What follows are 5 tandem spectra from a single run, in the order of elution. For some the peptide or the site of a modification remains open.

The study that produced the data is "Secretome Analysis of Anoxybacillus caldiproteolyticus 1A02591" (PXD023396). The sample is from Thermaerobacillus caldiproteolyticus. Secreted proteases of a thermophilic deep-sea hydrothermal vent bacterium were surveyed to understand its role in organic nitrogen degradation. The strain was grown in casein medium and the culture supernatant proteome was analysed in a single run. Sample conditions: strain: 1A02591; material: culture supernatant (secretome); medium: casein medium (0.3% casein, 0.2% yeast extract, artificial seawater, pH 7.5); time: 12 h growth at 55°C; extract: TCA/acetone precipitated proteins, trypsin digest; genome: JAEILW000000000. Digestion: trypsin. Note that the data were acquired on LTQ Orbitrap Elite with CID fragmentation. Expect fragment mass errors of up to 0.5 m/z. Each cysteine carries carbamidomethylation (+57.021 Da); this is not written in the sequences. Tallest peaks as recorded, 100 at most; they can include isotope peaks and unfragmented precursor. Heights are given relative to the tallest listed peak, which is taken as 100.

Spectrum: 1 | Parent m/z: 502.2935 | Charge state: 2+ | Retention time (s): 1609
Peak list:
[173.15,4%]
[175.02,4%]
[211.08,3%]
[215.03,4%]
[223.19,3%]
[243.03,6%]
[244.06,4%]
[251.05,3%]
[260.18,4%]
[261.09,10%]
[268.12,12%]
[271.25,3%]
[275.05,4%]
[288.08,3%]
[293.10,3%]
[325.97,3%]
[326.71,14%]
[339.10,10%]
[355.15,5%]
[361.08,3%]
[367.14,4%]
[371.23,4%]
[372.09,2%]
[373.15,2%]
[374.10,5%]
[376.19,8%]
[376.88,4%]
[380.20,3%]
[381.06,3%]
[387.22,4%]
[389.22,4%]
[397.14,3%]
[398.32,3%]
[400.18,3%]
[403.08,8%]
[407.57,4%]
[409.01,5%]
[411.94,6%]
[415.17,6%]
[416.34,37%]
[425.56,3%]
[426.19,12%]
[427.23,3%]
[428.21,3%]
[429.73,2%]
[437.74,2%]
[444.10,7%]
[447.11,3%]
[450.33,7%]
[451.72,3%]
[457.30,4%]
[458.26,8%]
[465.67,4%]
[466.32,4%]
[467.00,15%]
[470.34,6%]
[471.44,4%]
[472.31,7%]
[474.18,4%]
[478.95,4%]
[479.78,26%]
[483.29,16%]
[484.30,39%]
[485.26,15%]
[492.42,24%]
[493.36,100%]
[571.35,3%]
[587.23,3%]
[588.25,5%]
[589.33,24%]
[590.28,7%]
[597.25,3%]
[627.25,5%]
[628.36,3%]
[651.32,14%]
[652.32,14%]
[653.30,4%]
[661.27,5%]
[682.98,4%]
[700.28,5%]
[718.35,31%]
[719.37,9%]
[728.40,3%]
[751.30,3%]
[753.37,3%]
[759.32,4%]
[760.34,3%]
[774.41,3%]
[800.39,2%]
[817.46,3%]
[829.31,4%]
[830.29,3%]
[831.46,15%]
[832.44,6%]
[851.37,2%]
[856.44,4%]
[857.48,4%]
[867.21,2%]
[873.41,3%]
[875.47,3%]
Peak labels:
261.09 y3 +GGK
389.22 y4 +K
589.33 y6 +SL
718.35 y7 +E
831.46 y8 +I
416.34 y8^2+
467.00 y9^2+ +T
173.15 b2 +AT
415.17 b4 +IE
800.39 b8
571.35 y6-H2O
268.12 b3-H2O
397.14 b4-H2O
484.30 b5-H2O
597.25 b6-H2O
387.22 a4
493.36 precursor-H2O^2+
485.26 b5-H2O 13C
590.28 y6 13C
719.37 y7 13C
832.44 y8 13C
Best match: ATIESLKGGK
Match probability: 0.95

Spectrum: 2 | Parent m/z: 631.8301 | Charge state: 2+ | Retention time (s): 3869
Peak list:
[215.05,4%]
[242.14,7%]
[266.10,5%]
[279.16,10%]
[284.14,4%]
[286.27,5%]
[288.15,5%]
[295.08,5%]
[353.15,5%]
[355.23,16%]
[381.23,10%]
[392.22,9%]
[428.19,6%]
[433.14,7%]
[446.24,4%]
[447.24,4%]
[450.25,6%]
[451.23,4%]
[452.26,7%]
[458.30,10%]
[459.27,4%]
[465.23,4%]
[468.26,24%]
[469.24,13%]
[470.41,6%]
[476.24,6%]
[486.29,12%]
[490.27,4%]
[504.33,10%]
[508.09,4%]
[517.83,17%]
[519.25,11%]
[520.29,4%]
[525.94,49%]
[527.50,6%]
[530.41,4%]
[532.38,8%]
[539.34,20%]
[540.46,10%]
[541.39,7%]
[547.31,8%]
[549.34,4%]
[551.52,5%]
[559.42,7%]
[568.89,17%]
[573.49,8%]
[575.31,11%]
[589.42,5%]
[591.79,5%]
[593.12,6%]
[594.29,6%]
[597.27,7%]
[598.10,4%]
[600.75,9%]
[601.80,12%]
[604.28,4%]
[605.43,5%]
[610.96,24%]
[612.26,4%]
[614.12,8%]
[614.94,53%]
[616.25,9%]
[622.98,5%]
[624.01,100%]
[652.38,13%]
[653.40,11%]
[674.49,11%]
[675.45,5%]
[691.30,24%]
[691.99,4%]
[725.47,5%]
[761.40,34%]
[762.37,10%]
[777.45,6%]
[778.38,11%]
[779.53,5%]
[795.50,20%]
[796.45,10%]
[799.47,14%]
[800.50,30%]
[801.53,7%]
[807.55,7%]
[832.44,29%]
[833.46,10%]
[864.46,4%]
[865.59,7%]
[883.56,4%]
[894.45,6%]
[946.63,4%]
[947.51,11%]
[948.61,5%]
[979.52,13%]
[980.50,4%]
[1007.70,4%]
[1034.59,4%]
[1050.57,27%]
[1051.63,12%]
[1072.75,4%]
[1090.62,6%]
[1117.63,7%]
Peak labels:
284.14 y2 +HK
381.23 y3 +P
468.26 y4 +S
539.34 y5 +A
652.38 y6 +L
799.47 y7 +F
946.63 y8 +F
795.50 b8
979.52 b10 +SP
450.25 y4-H2O
1117.63 y10-NH3
446.24 b5-H2O
777.45 b8-H2O
864.46 b9-H2O
796.45 b8 13C
980.50 b10 13C
Best match: AGTSFFLASPHK
Match probability: 0.90

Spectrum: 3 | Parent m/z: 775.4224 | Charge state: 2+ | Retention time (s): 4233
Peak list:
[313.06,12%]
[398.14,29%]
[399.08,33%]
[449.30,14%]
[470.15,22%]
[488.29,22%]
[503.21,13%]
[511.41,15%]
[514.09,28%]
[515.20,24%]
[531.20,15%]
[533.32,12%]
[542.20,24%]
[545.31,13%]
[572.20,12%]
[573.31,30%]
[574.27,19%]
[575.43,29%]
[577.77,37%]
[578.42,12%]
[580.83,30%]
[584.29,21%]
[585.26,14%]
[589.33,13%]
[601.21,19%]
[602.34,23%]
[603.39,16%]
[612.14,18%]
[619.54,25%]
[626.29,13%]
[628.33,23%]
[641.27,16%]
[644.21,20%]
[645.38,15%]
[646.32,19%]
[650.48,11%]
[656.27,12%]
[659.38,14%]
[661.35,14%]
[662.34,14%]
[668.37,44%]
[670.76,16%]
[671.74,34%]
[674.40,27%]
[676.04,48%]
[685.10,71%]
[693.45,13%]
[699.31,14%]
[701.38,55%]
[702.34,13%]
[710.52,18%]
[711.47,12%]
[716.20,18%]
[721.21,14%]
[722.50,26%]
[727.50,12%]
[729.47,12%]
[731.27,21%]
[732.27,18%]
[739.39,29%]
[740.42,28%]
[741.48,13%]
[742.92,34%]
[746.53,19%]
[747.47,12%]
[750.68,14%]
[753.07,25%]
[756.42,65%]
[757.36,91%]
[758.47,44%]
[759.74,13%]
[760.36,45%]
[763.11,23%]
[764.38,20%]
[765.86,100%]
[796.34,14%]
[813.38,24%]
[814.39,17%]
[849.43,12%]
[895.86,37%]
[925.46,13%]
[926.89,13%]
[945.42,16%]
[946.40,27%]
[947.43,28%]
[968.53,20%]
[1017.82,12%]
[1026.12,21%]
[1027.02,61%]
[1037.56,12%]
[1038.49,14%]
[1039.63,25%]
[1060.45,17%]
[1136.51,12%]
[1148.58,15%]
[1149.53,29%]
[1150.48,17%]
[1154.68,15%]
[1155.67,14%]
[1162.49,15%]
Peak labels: none made
Best match: unassigned

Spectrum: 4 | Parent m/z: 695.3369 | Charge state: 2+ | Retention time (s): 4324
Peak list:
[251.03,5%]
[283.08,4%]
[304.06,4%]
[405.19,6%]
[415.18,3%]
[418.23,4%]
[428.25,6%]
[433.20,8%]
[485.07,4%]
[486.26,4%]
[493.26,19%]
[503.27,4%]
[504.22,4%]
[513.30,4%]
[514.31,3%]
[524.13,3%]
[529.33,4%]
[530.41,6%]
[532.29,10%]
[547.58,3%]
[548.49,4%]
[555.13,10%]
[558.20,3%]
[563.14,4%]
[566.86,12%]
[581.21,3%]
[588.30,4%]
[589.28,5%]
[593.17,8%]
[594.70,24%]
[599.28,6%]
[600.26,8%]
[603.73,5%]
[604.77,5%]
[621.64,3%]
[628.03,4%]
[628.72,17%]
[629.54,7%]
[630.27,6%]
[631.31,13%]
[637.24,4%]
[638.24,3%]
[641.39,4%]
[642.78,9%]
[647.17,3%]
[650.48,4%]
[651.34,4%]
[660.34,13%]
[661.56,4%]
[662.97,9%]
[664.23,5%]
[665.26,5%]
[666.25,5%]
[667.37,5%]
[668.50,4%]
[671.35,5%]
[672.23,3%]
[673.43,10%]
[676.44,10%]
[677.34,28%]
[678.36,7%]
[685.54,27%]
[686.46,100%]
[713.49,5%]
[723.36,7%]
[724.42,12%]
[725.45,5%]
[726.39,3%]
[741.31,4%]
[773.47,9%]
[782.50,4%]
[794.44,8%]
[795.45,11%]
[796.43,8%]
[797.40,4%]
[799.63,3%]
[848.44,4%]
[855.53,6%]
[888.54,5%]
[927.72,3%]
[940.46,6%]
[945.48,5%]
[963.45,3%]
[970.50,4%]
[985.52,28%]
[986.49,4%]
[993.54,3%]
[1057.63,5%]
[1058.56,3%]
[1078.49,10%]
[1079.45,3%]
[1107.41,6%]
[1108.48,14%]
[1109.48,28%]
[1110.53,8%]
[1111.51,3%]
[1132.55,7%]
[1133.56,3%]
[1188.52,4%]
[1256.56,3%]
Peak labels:
304.06 y2 +ER
433.20 y3 +E
532.29 y4 +V
660.34 y5 +Q
773.47 y6 +L
888.54 y7 +D
985.52 y8 +P
493.26 y8^2+
1132.55 y9 +F
566.86 y9^2+
631.31 y10^2+ +E
405.19 b3 +QEF
415.18 y3-H2O
599.28 b5-H2O
600.26 b5-NH3
940.46 b8-NH3
686.46 precursor-H2O^2+
986.49 y8 13C
1133.56 y9 13C
Best match: QEFPDLQVEER
Match probability: 0.99

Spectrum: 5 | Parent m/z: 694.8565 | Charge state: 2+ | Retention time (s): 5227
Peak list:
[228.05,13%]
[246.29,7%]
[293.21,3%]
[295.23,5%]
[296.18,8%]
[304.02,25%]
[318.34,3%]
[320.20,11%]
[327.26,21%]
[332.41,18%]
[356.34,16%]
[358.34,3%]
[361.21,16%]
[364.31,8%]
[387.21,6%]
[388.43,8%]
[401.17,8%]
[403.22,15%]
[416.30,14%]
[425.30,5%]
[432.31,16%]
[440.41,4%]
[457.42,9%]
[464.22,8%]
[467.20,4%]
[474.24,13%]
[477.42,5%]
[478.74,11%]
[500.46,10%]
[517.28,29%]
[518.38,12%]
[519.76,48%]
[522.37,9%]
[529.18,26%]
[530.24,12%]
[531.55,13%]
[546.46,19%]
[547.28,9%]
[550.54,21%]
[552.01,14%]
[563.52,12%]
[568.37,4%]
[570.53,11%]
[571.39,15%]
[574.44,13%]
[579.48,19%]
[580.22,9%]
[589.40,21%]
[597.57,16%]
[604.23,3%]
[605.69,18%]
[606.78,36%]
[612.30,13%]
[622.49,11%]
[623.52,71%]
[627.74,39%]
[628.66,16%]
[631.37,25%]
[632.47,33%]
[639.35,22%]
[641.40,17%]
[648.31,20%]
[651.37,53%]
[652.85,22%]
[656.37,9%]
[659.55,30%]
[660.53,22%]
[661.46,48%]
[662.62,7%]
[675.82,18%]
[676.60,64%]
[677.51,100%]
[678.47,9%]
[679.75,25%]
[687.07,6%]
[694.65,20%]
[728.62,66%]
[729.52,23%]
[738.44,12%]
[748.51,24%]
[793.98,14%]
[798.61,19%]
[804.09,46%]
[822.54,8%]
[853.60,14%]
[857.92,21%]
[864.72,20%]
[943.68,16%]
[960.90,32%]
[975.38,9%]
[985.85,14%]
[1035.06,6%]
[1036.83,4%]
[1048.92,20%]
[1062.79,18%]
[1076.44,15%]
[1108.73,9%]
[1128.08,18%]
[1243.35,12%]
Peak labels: none made
Best match: no peptide assigned